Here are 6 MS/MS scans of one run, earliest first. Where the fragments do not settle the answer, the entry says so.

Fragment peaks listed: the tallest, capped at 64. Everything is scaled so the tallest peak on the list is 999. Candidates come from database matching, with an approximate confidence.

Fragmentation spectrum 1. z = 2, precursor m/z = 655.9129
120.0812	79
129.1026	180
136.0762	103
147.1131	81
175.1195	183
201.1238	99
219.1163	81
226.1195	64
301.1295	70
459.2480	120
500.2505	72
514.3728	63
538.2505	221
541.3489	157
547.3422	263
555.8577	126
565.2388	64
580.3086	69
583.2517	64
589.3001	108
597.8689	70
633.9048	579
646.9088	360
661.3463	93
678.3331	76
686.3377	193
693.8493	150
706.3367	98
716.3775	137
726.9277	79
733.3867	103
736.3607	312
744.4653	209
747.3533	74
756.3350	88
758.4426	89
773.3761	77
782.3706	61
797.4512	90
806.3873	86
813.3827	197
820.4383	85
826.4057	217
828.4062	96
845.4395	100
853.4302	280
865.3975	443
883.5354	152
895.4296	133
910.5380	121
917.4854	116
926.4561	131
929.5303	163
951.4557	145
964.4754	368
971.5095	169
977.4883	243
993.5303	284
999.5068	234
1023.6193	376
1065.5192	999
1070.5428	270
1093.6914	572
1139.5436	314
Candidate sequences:
1. VTPIRTEIIIR	favoured
Peak labels:
y1	175.1195
b2	201.1238
y4	514.3728
y9-17(2+)	547.3422
y9(2+)	555.8577
y10-17(2+)	597.8689
precursor-18(2+)	646.9088
y6	744.4653
b7	797.4512
y7-17	883.5354
b8	910.5380
b9	1023.6193
Probably co-isolated: M(+15.99)VTVEFADEVR (2+), giving y5 589.3001, y6 736.3607, y8 964.4754, y9 1065.5192

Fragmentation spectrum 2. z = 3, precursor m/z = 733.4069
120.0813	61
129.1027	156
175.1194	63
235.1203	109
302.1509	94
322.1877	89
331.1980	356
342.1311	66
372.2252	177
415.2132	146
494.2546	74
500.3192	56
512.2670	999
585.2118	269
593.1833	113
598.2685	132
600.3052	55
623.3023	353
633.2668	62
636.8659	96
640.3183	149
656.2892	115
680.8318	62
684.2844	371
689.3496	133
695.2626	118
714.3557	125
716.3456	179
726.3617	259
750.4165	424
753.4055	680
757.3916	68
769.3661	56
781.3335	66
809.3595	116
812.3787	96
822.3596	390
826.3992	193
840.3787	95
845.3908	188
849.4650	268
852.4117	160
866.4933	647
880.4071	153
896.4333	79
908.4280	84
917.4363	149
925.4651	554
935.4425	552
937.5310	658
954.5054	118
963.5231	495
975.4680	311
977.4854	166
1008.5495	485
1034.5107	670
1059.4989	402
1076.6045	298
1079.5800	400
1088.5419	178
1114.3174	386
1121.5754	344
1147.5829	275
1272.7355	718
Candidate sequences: unknown

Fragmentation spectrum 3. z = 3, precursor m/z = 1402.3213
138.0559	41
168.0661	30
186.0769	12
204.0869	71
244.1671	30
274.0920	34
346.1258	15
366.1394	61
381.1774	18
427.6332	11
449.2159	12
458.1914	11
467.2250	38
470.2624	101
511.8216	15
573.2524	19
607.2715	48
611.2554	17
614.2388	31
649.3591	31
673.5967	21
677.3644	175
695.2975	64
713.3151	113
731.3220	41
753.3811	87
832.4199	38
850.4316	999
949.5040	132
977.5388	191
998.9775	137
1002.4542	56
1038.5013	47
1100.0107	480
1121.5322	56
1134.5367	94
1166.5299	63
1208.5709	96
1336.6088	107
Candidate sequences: unknown

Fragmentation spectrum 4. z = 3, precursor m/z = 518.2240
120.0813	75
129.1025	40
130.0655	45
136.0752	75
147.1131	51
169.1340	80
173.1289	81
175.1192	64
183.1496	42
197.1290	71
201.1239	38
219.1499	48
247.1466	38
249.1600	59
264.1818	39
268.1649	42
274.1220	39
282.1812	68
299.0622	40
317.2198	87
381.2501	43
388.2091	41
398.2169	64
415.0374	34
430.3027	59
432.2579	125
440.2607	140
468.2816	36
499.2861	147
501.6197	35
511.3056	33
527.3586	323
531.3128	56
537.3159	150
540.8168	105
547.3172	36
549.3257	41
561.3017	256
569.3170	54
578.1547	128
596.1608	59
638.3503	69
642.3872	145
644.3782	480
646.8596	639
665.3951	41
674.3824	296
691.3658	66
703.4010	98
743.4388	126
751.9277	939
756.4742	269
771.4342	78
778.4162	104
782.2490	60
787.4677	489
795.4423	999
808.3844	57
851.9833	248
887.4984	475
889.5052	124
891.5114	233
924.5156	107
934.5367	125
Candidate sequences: unidentified

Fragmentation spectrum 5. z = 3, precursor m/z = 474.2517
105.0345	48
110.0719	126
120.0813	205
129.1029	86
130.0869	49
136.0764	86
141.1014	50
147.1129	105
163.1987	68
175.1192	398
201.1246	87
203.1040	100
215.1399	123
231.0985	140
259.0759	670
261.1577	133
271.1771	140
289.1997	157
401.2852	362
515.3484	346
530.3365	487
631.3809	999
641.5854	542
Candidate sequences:
1. TEMSEVLTEILR	probable
Backbone bonds with an ion: 5 of 11
Peak labels:
y1	175.1192
a2	203.1040
internal LT	215.1399
b2	231.0985
y2-17	271.1771
y3	401.2852
y4	530.3365
y5	631.3809

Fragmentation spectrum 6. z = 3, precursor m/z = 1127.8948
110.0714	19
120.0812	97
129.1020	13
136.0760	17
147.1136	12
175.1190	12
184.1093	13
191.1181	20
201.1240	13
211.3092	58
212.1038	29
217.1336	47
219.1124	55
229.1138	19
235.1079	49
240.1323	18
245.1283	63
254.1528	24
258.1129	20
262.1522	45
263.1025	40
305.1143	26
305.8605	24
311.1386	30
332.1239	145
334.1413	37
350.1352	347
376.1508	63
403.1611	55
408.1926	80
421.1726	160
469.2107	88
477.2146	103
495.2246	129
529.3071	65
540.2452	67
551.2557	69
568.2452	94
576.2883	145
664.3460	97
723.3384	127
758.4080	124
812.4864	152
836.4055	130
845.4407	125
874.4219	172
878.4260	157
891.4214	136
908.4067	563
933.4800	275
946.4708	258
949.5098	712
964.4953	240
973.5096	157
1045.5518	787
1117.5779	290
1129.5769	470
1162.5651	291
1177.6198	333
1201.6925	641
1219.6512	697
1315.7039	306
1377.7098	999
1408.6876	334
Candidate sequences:
1. FSDFAPFYSVENAVGIIM(+15.99)GTGNVGSYLRPEK	favoured
2. FSDAFPFYSVENAVGIIM(+15.99)GTGNVGSYLRPEK	outside chance
These differ by one swap of neighbours.
Peak labels, assuming the first:
immonium F	120.0812
y1-18	129.1020
immonium Y	136.0760
y1	147.1136
b2	235.1079
b3-18	332.1239
internal DFA	334.1413
b3	350.1352
internal PFY	408.1926
internal SDFA	421.1726
internal PFYS	495.2246
y4	529.3071
a5	540.2452
b5	568.2452
internal PFYSVE	723.3384
y8	949.5098
y11	1219.6512
y13	1377.7098

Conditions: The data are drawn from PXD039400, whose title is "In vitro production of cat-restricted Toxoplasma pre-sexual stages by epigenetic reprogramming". The study covers Homo sapiens and Toxoplasma gondii RH. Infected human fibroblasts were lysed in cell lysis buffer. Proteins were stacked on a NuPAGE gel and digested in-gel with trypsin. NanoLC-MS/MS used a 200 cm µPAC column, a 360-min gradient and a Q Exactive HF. Sample conditions: strain: RH AP2XII-1 mAID / AP2XI-2 mAID; material: infected human foreskin fibroblast cells; genotype: AP2XII-1 and AP2XI-2 conditional double knockdown (auxin-inducible degron); treatment: indole-3-acetic acid (AP2 depletion); time: 48 h; medium: DMEM with 10% fetal bovine serum. Protein digestion was performed with trypsin. Run on Q Exactive HF.